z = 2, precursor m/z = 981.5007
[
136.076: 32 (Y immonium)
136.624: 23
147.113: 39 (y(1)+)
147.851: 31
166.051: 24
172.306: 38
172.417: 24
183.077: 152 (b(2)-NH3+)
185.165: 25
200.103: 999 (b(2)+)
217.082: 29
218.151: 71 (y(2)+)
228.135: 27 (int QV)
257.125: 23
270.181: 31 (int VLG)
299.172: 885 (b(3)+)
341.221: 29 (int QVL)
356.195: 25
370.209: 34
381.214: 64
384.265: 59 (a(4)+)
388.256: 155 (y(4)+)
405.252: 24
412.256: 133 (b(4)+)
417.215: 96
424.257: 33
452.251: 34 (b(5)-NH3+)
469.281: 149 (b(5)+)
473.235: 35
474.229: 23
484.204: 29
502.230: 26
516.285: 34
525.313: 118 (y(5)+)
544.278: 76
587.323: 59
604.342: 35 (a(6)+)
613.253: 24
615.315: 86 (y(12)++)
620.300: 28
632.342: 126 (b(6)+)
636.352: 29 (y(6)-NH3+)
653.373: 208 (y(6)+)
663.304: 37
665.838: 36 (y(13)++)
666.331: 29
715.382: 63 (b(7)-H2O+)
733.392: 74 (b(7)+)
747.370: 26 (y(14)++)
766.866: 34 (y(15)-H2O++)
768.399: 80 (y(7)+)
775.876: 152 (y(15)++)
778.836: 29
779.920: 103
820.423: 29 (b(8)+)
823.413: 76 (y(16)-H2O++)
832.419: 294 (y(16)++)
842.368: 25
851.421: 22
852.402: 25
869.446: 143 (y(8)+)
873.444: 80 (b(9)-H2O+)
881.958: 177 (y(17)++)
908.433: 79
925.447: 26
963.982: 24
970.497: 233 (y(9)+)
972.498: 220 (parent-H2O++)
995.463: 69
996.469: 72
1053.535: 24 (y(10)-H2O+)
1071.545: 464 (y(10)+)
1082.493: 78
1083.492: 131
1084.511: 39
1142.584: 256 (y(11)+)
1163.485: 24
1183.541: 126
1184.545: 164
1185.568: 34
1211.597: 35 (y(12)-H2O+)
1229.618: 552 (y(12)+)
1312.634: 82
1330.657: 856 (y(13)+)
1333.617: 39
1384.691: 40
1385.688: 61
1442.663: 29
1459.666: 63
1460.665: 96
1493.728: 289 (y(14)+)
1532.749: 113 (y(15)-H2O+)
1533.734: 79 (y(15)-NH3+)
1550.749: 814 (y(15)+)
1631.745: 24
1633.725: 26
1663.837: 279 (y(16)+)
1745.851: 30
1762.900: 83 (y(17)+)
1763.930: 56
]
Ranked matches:
#1 AQVLGYTSATTTDQHGLAK [almost certain, 99%]
Modifications: none; Calculated mass: 1960.9854 Da; Error: +0.7 ppm; Intensity explained: 78%; Stretches of unproven order: A1-Q2, G16-L17
Another precursor seems to contribute: SENGLEFTSSGSANTETTK/2 at m/z 980.45, with b(2)+ 217.08, y(9)+ 908.43, y(10)+ 995.46, y(11)+ 1082.49, y(12)+ 1183.54, y(14)+ 1459.67

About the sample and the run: The sample originates from Mus musculus. Sample conditions: material: primary hepatocytes; genotype: liver-specific Cluh knockout. The proteins were cleaved with trypsin. Fragmentation: HCD; instrument: Q Exactive.